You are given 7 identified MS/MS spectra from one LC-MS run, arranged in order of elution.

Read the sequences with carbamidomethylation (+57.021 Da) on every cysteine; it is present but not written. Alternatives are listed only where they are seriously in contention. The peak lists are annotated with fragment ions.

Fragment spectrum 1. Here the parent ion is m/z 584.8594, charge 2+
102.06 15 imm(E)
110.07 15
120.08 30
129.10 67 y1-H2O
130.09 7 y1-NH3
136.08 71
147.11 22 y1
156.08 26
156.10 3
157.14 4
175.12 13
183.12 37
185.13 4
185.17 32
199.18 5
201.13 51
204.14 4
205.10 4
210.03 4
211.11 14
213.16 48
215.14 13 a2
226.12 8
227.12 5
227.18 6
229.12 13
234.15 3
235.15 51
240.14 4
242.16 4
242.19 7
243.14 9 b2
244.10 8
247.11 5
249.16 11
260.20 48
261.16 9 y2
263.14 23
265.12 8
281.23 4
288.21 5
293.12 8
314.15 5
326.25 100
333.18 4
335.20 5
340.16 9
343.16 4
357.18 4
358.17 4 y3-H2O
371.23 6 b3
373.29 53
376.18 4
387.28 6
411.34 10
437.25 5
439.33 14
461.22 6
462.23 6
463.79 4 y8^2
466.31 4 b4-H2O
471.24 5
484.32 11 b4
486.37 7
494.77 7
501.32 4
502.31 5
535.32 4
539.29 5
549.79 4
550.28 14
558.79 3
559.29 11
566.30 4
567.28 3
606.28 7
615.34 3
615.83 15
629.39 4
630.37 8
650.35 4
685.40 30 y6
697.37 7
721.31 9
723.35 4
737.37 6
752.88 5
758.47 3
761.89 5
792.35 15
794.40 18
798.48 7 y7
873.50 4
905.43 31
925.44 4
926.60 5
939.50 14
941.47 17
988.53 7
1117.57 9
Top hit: IEKLPLVDNK (90%)
Molecular formula: C53H93N13O16
Bonds covered: 5 of 9
Taxon: Brochothrix thermosphacta
Observed mass: 1167.704 Da
Order taken from the database: I1-E2, P5-D8

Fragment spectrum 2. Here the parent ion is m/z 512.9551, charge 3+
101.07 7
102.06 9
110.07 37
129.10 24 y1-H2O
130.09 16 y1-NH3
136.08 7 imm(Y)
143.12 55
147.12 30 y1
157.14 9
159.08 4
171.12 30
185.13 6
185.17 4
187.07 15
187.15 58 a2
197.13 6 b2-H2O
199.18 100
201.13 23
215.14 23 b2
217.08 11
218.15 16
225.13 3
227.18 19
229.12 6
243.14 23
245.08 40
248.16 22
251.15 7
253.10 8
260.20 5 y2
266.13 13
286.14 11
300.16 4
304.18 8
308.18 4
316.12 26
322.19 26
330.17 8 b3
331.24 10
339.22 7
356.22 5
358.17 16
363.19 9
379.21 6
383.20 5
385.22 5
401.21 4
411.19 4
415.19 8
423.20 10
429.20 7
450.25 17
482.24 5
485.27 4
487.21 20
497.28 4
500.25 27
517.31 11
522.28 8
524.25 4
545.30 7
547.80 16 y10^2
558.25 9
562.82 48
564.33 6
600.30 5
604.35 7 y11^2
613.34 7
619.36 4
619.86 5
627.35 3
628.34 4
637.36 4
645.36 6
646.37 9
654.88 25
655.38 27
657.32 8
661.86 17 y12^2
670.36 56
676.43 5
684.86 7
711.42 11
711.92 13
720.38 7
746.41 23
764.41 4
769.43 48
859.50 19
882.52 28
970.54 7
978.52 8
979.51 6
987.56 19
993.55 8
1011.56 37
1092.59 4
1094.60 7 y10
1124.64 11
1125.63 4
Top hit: TLDIGGDKNLSYLK (90%)
Molecular formula: C68H113N17O23
Bonds covered: 5 of 13
Observed mass: 1535.843 Da
Order taken from the database: T1-L2, G5-Y12
Probably mixed in: VADEIEIVGIHDTK, charge 3, m/z 513.61; its peaks: b2 171.12; y2 248.16; b3 286.14; y3 363.19; b4 415.19; y4 500.25; y5 613.34; b6 657.32; y6 670.36; y7 769.43; y8 882.52; y9 1011.56; y10 1124.64

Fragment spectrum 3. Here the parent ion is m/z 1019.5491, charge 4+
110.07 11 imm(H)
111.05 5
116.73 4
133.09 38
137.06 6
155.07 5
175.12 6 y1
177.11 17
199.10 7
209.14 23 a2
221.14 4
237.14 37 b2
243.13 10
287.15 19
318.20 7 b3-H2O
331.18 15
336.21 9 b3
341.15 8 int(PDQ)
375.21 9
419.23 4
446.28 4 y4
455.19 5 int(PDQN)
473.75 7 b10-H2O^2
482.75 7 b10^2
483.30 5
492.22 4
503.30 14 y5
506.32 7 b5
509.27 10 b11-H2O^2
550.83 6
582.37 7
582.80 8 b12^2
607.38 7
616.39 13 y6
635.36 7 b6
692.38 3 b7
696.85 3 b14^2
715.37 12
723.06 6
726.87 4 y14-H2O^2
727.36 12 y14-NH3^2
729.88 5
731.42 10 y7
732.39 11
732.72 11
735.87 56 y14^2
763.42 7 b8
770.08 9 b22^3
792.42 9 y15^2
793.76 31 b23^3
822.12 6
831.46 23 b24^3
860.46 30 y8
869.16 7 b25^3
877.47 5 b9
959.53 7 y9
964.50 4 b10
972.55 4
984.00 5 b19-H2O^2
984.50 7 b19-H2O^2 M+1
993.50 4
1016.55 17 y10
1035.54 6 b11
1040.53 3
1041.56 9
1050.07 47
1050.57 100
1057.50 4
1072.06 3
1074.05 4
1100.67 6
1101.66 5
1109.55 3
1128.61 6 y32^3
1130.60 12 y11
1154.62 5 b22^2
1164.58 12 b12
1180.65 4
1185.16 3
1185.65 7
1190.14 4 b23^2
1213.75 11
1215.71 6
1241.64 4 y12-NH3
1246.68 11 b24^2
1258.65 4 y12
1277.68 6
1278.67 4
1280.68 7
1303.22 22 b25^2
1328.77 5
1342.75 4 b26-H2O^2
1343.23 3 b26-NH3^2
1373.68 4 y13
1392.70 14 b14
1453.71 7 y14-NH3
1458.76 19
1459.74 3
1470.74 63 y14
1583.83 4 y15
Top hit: HVVGLEGANSAEIDPETKHPIIALLPDQNGVEDLGGTLR (99%)
Molecular formula: C177H288N50O60
Bonds covered: 26 of 38
Taxon: Brochothrix thermosphacta
Observed mass: 4074.167 Da
Order taken from the database: H1-V2, G4-L5, I13-D14, P15-I22, G36-L38

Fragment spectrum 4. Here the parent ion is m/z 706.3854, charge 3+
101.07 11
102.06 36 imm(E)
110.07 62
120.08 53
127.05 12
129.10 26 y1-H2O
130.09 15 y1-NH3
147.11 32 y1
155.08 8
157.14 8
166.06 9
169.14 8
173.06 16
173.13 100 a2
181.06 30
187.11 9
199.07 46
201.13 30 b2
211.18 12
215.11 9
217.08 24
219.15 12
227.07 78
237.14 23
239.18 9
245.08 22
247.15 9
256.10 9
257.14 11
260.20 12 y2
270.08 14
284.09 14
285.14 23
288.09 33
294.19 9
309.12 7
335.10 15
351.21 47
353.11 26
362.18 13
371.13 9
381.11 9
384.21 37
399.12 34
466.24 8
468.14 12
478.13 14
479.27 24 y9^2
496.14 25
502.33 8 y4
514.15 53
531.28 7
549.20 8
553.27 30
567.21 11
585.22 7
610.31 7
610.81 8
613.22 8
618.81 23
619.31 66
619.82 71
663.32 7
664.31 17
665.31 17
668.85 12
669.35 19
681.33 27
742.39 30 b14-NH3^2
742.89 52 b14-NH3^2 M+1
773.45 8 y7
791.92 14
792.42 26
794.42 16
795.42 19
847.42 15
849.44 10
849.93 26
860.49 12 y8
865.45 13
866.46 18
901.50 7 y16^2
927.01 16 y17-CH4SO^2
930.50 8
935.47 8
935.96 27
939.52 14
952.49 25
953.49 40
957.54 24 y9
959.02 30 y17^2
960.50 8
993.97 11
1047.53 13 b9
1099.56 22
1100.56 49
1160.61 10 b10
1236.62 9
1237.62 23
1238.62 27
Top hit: TVDSLM[Oxidation]RLDLPSGVDIEIK (90%)
Molecular formula: C91H157N23O32S
Bonds covered: 9 of 18
Taxon: Brochothrix thermosphacta
Observed mass: 2116.134 Da
Order taken from the database: T1-V2, S4-D9, G13-D15, I16-E17
Probably mixed in: EDGDDVFVHFSAIQSDGFK, charge 3, m/z 705.00; its peaks: b2 245.08; y2 294.19; y3 351.21; y4 466.24; y5 553.27; y6 681.33; y7 794.42; y8 865.45; y9 952.49; y10 1099.56; y11 1236.62

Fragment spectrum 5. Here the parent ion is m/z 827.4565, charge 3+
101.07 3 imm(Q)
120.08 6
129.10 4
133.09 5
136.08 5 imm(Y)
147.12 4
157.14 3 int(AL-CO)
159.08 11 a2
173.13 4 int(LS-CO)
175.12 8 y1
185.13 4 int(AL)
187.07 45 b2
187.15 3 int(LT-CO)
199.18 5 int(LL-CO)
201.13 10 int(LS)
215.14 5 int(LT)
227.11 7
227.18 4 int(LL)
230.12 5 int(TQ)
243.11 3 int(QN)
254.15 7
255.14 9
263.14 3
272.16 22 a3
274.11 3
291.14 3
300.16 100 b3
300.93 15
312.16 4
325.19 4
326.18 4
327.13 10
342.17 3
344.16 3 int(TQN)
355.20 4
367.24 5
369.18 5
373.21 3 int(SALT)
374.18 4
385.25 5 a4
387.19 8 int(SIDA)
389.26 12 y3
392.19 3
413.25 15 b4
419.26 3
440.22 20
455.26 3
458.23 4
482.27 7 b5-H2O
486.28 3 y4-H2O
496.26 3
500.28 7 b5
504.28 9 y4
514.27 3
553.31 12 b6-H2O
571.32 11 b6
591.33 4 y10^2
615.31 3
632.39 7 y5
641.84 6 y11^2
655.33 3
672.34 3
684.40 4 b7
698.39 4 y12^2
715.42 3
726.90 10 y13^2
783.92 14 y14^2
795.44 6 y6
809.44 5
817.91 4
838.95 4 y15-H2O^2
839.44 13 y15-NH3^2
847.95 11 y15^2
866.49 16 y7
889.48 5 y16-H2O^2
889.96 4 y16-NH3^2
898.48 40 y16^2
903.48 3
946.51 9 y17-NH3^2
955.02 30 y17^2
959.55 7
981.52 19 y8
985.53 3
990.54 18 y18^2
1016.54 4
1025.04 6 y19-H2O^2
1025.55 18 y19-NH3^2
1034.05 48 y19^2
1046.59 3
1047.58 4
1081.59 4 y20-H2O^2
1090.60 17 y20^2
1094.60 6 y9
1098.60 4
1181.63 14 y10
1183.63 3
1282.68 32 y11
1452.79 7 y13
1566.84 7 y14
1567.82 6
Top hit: DALLSALTQNGITSIDAYKDTLR via the M+1 peak (90%)
Molecular formula: C107H179N29O38
Bonds covered: 20 of 22
Observed mass: 2479.348 Da (M+1 peak)
Order taken from the database: D1-A2, T21-L22

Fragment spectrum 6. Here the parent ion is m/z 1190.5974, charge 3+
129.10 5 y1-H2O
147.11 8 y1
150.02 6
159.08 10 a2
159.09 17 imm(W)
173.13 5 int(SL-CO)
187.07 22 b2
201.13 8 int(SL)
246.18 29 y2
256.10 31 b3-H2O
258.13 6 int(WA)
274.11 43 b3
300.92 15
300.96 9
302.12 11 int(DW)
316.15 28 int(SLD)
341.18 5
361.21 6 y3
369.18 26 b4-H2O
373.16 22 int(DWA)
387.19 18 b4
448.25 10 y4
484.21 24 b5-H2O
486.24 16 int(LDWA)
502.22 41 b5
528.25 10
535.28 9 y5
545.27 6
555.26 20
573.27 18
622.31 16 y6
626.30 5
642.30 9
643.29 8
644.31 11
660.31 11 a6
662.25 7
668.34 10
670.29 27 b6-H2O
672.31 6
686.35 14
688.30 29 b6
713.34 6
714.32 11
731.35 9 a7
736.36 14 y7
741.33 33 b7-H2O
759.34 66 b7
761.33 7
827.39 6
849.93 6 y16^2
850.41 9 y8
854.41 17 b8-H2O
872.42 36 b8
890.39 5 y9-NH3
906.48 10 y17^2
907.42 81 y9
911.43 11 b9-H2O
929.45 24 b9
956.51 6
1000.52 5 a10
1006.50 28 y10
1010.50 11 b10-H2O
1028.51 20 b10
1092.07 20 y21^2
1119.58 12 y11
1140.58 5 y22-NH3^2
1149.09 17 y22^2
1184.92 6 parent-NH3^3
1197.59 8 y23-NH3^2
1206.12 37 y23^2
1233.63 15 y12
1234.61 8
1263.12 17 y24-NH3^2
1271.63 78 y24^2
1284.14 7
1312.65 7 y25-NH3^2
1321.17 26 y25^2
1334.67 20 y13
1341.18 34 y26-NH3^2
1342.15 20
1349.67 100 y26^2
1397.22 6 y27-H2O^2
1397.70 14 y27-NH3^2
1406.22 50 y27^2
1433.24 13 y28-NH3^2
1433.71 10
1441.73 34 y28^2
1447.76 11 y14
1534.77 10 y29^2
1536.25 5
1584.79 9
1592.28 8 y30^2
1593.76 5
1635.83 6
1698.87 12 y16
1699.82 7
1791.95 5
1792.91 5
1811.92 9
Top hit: DASLDWALGVMNNGNTVINHLTNLVGNNSSSDVK (99%)
Molecular formula: C150H241N45O54S
Bonds covered: 28 of 33
Taxon: Brochothrix thermosphacta
Observed mass: 3568.770 Da
Order taken from the database: D1-A2, G14-V17, N19-H20

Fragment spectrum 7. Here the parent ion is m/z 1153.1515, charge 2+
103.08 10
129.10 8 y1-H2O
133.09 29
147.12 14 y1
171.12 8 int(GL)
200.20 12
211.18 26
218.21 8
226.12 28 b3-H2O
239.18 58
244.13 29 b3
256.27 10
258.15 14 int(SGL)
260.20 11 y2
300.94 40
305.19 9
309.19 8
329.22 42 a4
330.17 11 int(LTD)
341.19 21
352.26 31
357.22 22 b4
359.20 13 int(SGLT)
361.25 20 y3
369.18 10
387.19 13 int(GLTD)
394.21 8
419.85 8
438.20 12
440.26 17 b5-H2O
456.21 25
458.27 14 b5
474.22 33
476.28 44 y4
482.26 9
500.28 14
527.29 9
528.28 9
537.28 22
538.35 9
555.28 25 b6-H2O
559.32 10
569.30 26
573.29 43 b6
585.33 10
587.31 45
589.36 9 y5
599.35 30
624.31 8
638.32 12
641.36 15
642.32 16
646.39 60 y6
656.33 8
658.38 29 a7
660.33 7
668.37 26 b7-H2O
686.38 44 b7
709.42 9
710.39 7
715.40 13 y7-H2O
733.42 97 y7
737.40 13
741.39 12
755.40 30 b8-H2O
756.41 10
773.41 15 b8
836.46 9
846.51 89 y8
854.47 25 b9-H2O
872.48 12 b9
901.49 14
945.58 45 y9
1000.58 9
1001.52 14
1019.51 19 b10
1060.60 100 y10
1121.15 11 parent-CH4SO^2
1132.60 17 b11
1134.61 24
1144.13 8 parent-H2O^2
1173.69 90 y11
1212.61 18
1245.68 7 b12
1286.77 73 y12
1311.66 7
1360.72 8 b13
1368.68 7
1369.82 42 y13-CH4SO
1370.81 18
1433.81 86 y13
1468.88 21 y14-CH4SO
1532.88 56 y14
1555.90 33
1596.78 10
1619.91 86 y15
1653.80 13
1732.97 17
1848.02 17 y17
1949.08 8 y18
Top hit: VSGLTDLSVM[Oxidation]LLDVLSGLDTLK (99%)
Molecular formula: C101H177N23O35S
Bonds covered: 19 of 21
Taxon: Brochothrix thermosphacta
Observed mass: 2304.288 Da
Order taken from the database: V1-G3

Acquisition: Protease used: trypsin. Instrument: Q Exactive HF-X; fragmentation: HCD.